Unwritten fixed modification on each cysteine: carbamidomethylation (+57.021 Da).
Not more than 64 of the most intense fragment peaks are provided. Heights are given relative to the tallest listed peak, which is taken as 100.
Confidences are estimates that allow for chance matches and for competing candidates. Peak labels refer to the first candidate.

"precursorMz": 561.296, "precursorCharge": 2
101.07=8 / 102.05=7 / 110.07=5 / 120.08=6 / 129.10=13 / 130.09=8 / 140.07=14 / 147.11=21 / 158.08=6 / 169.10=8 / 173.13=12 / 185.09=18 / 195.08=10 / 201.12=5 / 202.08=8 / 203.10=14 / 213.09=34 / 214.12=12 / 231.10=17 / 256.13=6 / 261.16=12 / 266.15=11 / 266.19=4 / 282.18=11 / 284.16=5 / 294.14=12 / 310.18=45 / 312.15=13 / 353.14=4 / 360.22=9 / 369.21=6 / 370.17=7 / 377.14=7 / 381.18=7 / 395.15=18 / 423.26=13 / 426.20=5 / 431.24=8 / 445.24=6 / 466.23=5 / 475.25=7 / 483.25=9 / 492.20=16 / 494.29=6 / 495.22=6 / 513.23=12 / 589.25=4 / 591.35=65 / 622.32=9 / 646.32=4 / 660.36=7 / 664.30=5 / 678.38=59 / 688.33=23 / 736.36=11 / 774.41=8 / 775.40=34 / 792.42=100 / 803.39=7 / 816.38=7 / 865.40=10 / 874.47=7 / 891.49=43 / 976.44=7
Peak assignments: {"y1 +K": 147.11, "y2 +Y": 310.18, "y3 +I": 423.26, "y4 +A": 494.29, "y5 +P": 591.35, "y6 +S": 678.38, "y7 +N": 792.42, "y8 +V": 891.49, "b2 +ET": 231.10, "y1-H2O": 129.10, "y1-NH3": 130.09, "y7-H2O": 774.41, "y7-NH3": 775.40, "y8-NH3": 874.47, "b2-H2O": 213.09, "b3-H2O": 312.15, "b4-H2O": 426.20, "b5-H2O": 513.23, "a1": 102.05, "a2": 203.10, "int. PA": 169.10, "int. TV-CO": 173.13, "int. SP": 185.09, "int. TV": 201.12, "int. NS": 202.08, "int. VN": 214.12, "int. SPA": 256.13, "int. PAI": 282.18, "int. SPAI": 369.21, "int. NSPA": 370.17, "int. PAIY": 445.24}
Peptide: ETVNSPAIYK
Confidence in the match: very strong
Modifications: none
Monoisotopic mass: 1120.5764 Da
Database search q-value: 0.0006
Precursor neutral mass: 1120.577 Da
Stretches of unproven order: E1-T2

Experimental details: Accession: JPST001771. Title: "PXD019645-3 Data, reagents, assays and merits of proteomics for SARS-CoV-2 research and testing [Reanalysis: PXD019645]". Protein digestion was performed with trypsin. Recorded on Orbitrap Fusion Lumos.